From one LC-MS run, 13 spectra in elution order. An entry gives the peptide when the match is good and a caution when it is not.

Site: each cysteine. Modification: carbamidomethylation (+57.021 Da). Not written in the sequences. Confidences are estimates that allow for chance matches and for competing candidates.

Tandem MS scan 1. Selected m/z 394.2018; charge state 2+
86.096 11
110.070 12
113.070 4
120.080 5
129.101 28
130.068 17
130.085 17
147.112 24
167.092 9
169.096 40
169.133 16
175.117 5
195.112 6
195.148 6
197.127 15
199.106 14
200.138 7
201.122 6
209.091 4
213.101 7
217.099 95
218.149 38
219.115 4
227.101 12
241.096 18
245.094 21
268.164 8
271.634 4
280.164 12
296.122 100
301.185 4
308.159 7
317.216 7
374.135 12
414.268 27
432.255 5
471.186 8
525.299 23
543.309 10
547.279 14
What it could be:
* [Delta:H(2)C(2)]-SMEPVAK | 85%
Bond coverage: 5 of 6 | Measured neutral mass: 786.389 Da | Order taken from the database: S1-M2
Marked peaks:
86.096 11 ?
110.070 12 ?
113.070 4 ?
120.080 5 ?
129.101 28 y1-H2O
130.068 17 ?
130.085 17 y1-NH3
147.112 24 y1
167.092 9 ?
169.096 40 ?
169.133 16 internal PV-CO
175.117 5 ?
195.112 6 ?
195.148 6 ?
197.127 15 internal PV
199.106 14 internal EP-CO
200.138 7 y2-H2O
201.122 6 y2-NH3
209.091 4 internal EP-H2O
213.101 7 ?
217.099 95 a2
218.149 38 y2
219.115 4 ?
227.101 12 internal EP
241.096 18 ?
245.094 21 b2
268.164 8 internal PVA
271.634 4 ?
280.164 12 ?
296.122 100 ?
301.185 4 ?
308.159 7 ?
317.216 7 y3
374.135 12 b3
414.268 27 y4
432.255 5 ?
471.186 8 b4
525.299 23 y5-H2O
543.309 10 y5
547.279 14 ?

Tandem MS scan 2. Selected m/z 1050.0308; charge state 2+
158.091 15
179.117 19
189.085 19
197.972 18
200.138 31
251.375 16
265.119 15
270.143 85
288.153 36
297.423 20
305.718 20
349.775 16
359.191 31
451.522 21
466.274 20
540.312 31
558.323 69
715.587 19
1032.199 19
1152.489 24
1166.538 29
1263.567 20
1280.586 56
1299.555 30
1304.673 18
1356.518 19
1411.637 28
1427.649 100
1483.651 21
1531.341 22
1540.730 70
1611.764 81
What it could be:
* STVAKALFNSYSYAEYRK via the M+1 peak | 99%
Bond coverage: 9 of 17 | Measured neutral mass: 2098.047 Da (M+1 peak) | Order taken from the database: S1-T2, S10-E15, Y16-K18
Marked peaks:
158.091 15 ?
179.117 19 ?
189.085 19 b2
197.972 18 ?
200.138 31 internal AK
251.375 16 ?
265.119 15 ?
270.143 85 b3-H2O
288.153 36 b3
297.423 20 ?
305.718 20 ?
349.775 16 ?
359.191 31 b4
451.522 21 ?
466.274 20 y3
540.312 31 b6-H2O
558.323 69 b6
715.587 19 ?
1032.199 19 ?
1152.489 24 ?
1166.538 29 y9
1263.567 20 ?
1280.586 56 y10
1299.555 30 ?
1304.673 18 ?
1356.518 19 ?
1411.637 28 ?
1427.649 100 y11
1483.651 21 ?
1531.341 22 ?
1540.730 70 y12
1611.764 81 y13

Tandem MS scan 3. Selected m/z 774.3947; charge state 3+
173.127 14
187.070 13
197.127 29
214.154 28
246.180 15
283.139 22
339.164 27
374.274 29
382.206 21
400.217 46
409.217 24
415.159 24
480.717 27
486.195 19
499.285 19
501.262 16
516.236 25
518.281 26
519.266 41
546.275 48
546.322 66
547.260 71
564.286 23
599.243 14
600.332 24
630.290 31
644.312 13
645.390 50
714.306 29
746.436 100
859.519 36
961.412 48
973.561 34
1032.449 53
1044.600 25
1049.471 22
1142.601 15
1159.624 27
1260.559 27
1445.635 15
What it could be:
* QLNAHPW[Oxidation]DALDANLTVGDKVK | 70%
Measured neutral mass: 2320.162 Da
Marked peaks:
173.127 14 ?
187.070 13 internal DA
197.127 29 ?
214.154 28 a2
246.180 15 y2
283.139 22 ?
339.164 27 b3-NH3
374.274 29 y3
382.206 21 ?
400.217 46 internal ANLT
409.217 24 b4-H2O
415.159 24 internal PW[Oxidation]D
480.717 27 b8-H2O^2
486.195 19 internal PW[Oxidation]DA
499.285 19 ?
501.262 16 ?
516.236 25 b9-H2O^2
518.281 26 ?
519.266 41 ?
546.275 48 b5-H2O
546.322 66 y5
547.260 71 b5-NH3
564.286 23 b5
599.243 14 ?
600.332 24 ?
630.290 31 b11-H2O^2
644.312 13 b6-NH3
645.390 50 y6
714.306 29 internal PW[Oxidation]DALD
746.436 100 y7
859.519 36 y8
961.412 48 b8-NH3
973.561 34 y9
1032.449 53 b9-NH3
1044.600 25 y10
1049.471 22 b9
1142.601 15 y11-NH3
1159.624 27 y11
1260.559 27 b11-NH3
1445.635 15 b13-NH3

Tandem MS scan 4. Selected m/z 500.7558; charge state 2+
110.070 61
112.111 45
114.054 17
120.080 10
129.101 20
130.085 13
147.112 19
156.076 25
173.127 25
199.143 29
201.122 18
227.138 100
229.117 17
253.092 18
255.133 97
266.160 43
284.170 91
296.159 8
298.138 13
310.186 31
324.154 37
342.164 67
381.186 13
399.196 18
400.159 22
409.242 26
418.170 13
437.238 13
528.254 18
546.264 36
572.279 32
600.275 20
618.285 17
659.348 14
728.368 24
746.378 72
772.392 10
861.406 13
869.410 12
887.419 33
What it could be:
* [Delta:H(2)C(2)]-IDSIFDHK | 85%
Bond coverage: 7 of 7 | Measured neutral mass: 999.497 Da | Order taken from the database: none
Marked peaks:
110.070 61 immonium H
112.111 45 a1
114.054 17 ?
120.080 10 immonium F
129.101 20 y1-H2O
130.085 13 y1-NH3
147.112 19 y1
156.076 25 ?
173.127 25 internal SI-CO
199.143 29 ?
201.122 18 internal SI
227.138 100 a2
229.117 17 ?
253.092 18 internal DH
255.133 97 b2
266.160 43 y2-H2O
284.170 91 y2
296.159 8 ?
298.138 13 ?
310.186 31 ?
324.154 37 b3-H2O
342.164 67 b3
381.186 13 y3-H2O
399.196 18 y3
400.159 22 internal FDH
409.242 26 ?
418.170 13 ?
437.238 13 b4-H2O
528.254 18 y4-H2O
546.264 36 y4
572.279 32 ?
600.275 20 ?
618.285 17 ?
659.348 14 y5
728.368 24 y6-H2O
746.378 72 y6
772.392 10 ?
861.406 13 y7
869.410 12 ?
887.419 33 ?

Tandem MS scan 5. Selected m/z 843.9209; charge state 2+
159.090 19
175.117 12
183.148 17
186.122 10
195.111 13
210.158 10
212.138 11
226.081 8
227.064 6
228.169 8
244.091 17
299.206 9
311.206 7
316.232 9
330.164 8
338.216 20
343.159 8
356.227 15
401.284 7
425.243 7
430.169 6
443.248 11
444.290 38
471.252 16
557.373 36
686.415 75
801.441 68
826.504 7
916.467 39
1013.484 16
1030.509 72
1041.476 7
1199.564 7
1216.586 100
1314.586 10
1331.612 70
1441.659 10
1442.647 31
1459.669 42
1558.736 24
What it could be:
* KVQDWNDDEIGAIR[Dimethyl] | 65%
Measured neutral mass: 1685.827 Da
Marked peaks:
159.090 19 immonium W
175.117 12 ?
183.148 17 ?
186.122 10 y1-NH3
195.111 13 ?
210.158 10 b2-H2O
212.138 11 ?
226.081 8 ?
227.064 6 ?
228.169 8 b2
244.091 17 internal QD
299.206 9 y2-NH3
311.206 7 ?
316.232 9 y2
330.164 8 ?
338.216 20 b3-H2O
343.159 8 internal VQD
356.227 15 b3
401.284 7 ?
425.243 7 ?
430.169 6 internal QDW
443.248 11 ?
444.290 38 y4
471.252 16 b4
557.373 36 y5
686.415 75 y6
801.441 68 y7
826.504 7 ?
916.467 39 y8
1013.484 16 y9-NH3
1030.509 72 y9
1041.476 7 ?
1199.564 7 y10-NH3
1216.586 100 y10
1314.586 10 y11-NH3
1331.612 70 y11
1441.659 10 y12-H2O
1442.647 31 y12-NH3
1459.669 42 y12
1558.736 24 y13

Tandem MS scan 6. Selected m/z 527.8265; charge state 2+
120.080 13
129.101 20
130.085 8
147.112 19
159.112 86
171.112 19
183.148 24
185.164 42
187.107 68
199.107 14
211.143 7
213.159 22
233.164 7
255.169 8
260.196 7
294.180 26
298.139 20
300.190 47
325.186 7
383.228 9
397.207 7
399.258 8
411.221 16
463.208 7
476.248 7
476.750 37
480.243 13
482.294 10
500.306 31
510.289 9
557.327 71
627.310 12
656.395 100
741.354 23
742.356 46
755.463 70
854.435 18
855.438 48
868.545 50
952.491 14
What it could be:
* SVIVVGPE[Methyl]LK | 90%
Bond coverage: 7 of 9 | Measured neutral mass: 1053.638 Da | Order taken from the database: S1-V2, P7-E8
Marked peaks:
120.080 13 ?
129.101 20 y1-H2O
130.085 8 y1-NH3
147.112 19 y1
159.112 86 a2
171.112 19 ?
183.148 24 ?
185.164 42 internal VI-CO
187.107 68 b2
199.107 14 ?
211.143 7 ?
213.159 22 internal VI
233.164 7 ?
255.169 8 ?
260.196 7 y2
294.180 26 ?
298.139 20 internal GPE[Methyl]
300.190 47 b3
325.186 7 ?
383.228 9 ?
397.207 7 internal VGPE[Methyl]
399.258 8 b4
411.221 16 internal GPE[Methyl]L
463.208 7 ?
476.248 7 ?
476.750 37 ?
480.243 13 ?
482.294 10 y4-H2O
500.306 31 y4
510.289 9 ?
557.327 71 y5
627.310 12 ?
656.395 100 y6
741.354 23 ?
742.356 46 ?
755.463 70 y7
854.435 18 ?
855.438 48 ?
868.545 50 y8
952.491 14 ?

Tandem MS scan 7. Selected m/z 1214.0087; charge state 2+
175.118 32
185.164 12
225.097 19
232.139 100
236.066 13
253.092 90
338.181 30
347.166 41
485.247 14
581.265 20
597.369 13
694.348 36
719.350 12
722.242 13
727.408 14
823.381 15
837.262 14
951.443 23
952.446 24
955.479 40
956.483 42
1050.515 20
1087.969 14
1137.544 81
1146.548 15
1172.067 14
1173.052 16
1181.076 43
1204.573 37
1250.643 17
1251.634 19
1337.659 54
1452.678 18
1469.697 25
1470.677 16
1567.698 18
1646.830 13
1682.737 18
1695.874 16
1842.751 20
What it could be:
* DHPSFCDDDSISVQELNEYR via the M+1 peak | 99%
Bond coverage: 15 of 19 | Measured neutral mass: 2426.003 Da (M+1 peak) | Order taken from the database: D1-H2, P3-F5, N17-E18
Marked peaks:
175.118 32 y1
185.164 12 ?
225.097 19 a2
232.139 100 ?
236.066 13 ?
253.092 90 b2
338.181 30 y2
347.166 41 ?
485.247 14 ?
581.265 20 y4
597.369 13 ?
694.348 36 y5
719.350 12 ?
722.242 13 internal PSFCDD
727.408 14 ?
823.381 15 y6
837.262 14 ?
951.443 23 y7
952.446 24 y7 iso1
955.479 40 ?
956.483 42 ?
1050.515 20 y8
1087.969 14 ?
1137.544 81 y9
1146.548 15 ?
1172.067 14 ?
1173.052 16 ?
1181.076 43 ?
1204.573 37 ?
1250.643 17 y10
1251.634 19 ?
1337.659 54 y11
1452.678 18 y12
1469.697 25 ?
1470.677 16 ?
1567.698 18 y13
1646.830 13 ?
1682.737 18 y14
1695.874 16 ?
1842.751 20 y15

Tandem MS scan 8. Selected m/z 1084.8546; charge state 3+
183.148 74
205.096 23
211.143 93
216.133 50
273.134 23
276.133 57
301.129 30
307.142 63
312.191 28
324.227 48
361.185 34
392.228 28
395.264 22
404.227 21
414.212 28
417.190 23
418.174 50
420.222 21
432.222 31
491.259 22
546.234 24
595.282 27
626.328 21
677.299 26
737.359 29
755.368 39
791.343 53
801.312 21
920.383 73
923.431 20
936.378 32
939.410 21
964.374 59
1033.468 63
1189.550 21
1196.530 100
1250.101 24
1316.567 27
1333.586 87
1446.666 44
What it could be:
* SKGFAYTPIIASGNN[Deamidated]ANVLHYIENNQQCK | 40%
* SKGFAYTPIIASGNNAN[Deamidated]VLHYIENNQQCK | 30%
* SKGFAYTPIIASGN[Deamidated]NANVLHYIENNQQCK | 15%
The peaks do not settle the modification site.
Measured neutral mass: 3251.542 Da
Marked peaks, taking the likeliest candidate:
183.148 74 internal PI-CO
205.096 23 internal GF
211.143 93 internal PI
216.133 50 b2
273.134 23 internal HY-CO
276.133 57 internal GFA
301.129 30 internal HY
307.142 63 y2
312.191 28 internal TPI
324.227 48 internal PII
361.185 34 ?
392.228 28 a4
395.264 22 internal PIIA
404.227 21 internal KGFA
414.212 28 internal LHY
417.190 23 y3-H2O
418.174 50 y3-NH3
420.222 21 b4
432.222 31 ?
491.259 22 b5
546.234 24 y4-NH3
595.282 27 ?
626.328 21 ?
677.299 26 y5
737.359 29 b7-H2O
755.368 39 b7
791.343 53 y6
801.312 21 ?
920.383 73 y7
923.431 20 y15^2
936.378 32 ?
939.410 21 ?
964.374 59 ?
1033.468 63 y8
1189.550 21 ?
1196.530 100 y9
1250.101 24 ?
1316.567 27 y10-NH3
1333.586 87 y10
1446.666 44 y11

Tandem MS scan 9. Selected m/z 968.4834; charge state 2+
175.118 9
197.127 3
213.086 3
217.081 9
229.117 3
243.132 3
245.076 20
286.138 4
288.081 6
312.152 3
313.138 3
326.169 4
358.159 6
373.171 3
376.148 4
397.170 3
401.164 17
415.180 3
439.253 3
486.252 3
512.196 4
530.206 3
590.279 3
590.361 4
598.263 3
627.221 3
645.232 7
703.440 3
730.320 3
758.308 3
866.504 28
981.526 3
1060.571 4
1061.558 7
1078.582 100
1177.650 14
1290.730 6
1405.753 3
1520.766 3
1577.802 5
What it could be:
* DELGDDLVPDYITSVKR via the M+1 peak | 99%
Bond coverage: 12 of 16 | Measured neutral mass: 1934.952 Da (M+1 peak) | Order taken from the database: D1-E2, T13-K16
Marked peaks:
175.118 9 y1
197.127 3 internal VP
213.086 3 internal PD
217.081 9 a2
229.117 3 internal DL
243.132 3 internal EL
245.076 20 b2
286.138 4 internal LGD
288.081 6 internal GDD
312.152 3 internal VPD
313.138 3 ?
326.169 4 ?
358.159 6 b3
373.171 3 ?
376.148 4 internal PDY
397.170 3 b4-H2O
401.164 17 internal LGDD
415.180 3 b4
439.253 3 ?
486.252 3 ?
512.196 4 b5-H2O
530.206 3 b5
590.279 3 internal PDYIT
590.361 4 y5
598.263 3 ?
627.221 3 b6-H2O
645.232 7 b6
703.440 3 y6
730.320 3 a7
758.308 3 b7
866.504 28 y7
981.526 3 y8
1060.571 4 y9-H2O
1061.558 7 y9-NH3
1078.582 100 y9
1177.650 14 y10
1290.730 6 y11
1405.753 3 y12
1520.766 3 ?
1577.802 5 y14

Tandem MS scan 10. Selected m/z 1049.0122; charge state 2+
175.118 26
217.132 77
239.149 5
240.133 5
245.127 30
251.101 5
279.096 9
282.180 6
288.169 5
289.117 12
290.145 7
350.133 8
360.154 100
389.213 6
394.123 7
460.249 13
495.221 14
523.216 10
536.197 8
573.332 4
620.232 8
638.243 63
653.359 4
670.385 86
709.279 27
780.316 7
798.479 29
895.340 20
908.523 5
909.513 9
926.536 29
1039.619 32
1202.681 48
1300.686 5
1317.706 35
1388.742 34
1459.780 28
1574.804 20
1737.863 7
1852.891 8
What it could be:
* [Delta:H(2)C(2)]-AFDYDAADYLQKPIAVDR | 90%
Bond coverage: 16 of 17 | Measured neutral mass: 2096.010 Da | Order taken from the database: A1-F2
Marked peaks:
175.118 26 y1
217.132 77 a2
239.149 5 ?
240.133 5 ?
245.127 30 b2
251.101 5 internal DY-CO
279.096 9 internal DY
282.180 6 internal PIA
288.169 5 ?
289.117 12 ?
290.145 7 y2
350.133 8 internal YDA
360.154 100 b3
389.213 6 y3
394.123 7 internal DYD
460.249 13 y4
495.221 14 a4
523.216 10 b4
536.197 8 ?
573.332 4 y5
620.232 8 b5-H2O
638.243 63 b5
653.359 4 y6-NH3
670.385 86 y6
709.279 27 b6
780.316 7 b7
798.479 29 y7
895.340 20 b8
908.523 5 y8-H2O
909.513 9 y8-NH3
926.536 29 y8
1039.619 32 y9
1202.681 48 y10
1300.686 5 y11-NH3
1317.706 35 y11
1388.742 34 y12
1459.780 28 y13
1574.804 20 y14
1737.863 7 y15
1852.891 8 y16

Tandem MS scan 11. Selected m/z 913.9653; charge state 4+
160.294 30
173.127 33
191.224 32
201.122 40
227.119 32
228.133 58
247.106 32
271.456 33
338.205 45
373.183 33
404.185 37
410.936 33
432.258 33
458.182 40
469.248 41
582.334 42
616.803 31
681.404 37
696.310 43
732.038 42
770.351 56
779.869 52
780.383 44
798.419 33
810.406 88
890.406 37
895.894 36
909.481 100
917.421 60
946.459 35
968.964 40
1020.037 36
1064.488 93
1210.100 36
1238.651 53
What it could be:
* N[Deamidated]GARPIAEVM[Oxidation]TSSNLVTVAEGTSLEQAEVVLQGHK | 55%
Measured neutral mass: 3651.832 Da
Marked peaks:
160.294 30 ?
173.127 33 ?
191.224 32 ?
201.122 40 ?
227.119 32 ?
228.133 58 ?
247.106 32 ?
271.456 33 ?
338.205 45 ?
373.183 33 ?
404.185 37 ?
410.936 33 ?
432.258 33 ?
458.182 40 internal EQAE
469.248 41 y4
582.334 42 y5
616.803 31 ?
681.404 37 y6
696.310 43 ?
732.038 42 ?
770.351 56 ?
779.869 52 b15^2
780.383 44 ?
798.419 33 y15^2
810.406 88 b8
890.406 37 ?
895.894 36 ?
909.481 100 b9
917.421 60 ?
946.459 35 ?
968.964 40 ?
1020.037 36 ?
1064.488 93 ?
1210.100 36 ?
1238.651 53 ?

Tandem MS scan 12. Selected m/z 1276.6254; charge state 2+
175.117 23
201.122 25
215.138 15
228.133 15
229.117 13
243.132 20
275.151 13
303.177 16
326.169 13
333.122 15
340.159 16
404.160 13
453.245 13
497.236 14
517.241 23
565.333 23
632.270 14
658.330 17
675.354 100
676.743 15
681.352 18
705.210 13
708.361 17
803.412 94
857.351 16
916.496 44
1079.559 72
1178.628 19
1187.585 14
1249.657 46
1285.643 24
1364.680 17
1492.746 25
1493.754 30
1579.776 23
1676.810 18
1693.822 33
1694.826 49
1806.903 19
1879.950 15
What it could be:
* DLIGGM[Oxidation]AAINSGADAVYIGAPQFGAR via the M+1 peak | 99%
Bond coverage: 14 of 25 | Measured neutral mass: 2551.236 Da (M+1 peak) | Order taken from the database: D1-L2, I3-A8, G12-A13, G19-A20, P21-F23, G24-A25
Marked peaks:
175.117 23 y1
201.122 25 a2
215.138 15 ?
228.133 15 internal IN
229.117 13 b2
243.132 20 ?
275.151 13 ?
303.177 16 y3
326.169 13 ?
333.122 15 internal GGM[Oxidation]A
340.159 16 ?
404.160 13 ?
453.245 13 ?
497.236 14 ?
517.241 23 ?
565.333 23 ?
632.270 14 ?
658.330 17 y6-NH3
675.354 100 y6
676.743 15 ?
681.352 18 b8-CH4SO
705.210 13 ?
708.361 17 ?
803.412 94 y8
857.351 16 ?
916.496 44 y9
1079.559 72 y10
1178.628 19 y11
1187.585 14 ?
1249.657 46 y12
1285.643 24 ?
1364.680 17 y13
1492.746 25 y15
1493.754 30 y15 iso1
1579.776 23 y16
1676.810 18 y17-NH3
1693.822 33 y17
1694.826 49 y17 iso1
1806.903 19 y18
1879.950 15 ?

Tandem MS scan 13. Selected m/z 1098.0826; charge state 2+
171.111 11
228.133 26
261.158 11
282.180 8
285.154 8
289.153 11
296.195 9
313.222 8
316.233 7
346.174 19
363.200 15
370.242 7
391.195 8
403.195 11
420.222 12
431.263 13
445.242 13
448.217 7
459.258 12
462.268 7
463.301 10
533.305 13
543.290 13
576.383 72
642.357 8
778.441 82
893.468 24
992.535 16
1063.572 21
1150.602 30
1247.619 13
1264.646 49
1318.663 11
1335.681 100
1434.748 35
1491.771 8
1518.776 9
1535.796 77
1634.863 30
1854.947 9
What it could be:
* GIGLGYVTVANSAVDSDIFIR[Dimethyl] | 90%
Bond coverage: 16 of 20 | Measured neutral mass: 2194.151 Da | Order taken from the database: G1-I2, G5-Y6, S16-D17, I20-R21
Marked peaks:
171.111 11 b2
228.133 26 b3
261.158 11 internal IF
282.180 8 ?
285.154 8 internal VAN
289.153 11 ?
296.195 9 ?
313.222 8 ?
316.233 7 y2
346.174 19 ?
363.200 15 ?
370.242 7 ?
391.195 8 internal GLGY
403.195 11 ?
420.222 12 ?
431.263 13 ?
445.242 13 ?
448.217 7 ?
459.258 12 ?
462.268 7 ?
463.301 10 y3
533.305 13 ?
543.290 13 b6-H2O
576.383 72 y4
642.357 8 b7-H2O
778.441 82 y6
893.468 24 y7
992.535 16 y8
1063.572 21 y9
1150.602 30 y10
1247.619 13 y11-NH3
1264.646 49 y11
1318.663 11 y12-NH3
1335.681 100 y12
1434.748 35 y13
1491.771 8 ?
1518.776 9 y14-NH3
1535.796 77 y14
1634.863 30 y15
1854.947 9 y17

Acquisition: The analysed material came from Flavobacterium johnsoniae UW101. Proteins were digested with trypsin. Acquisition instrument: Orbitrap Fusion Lumos.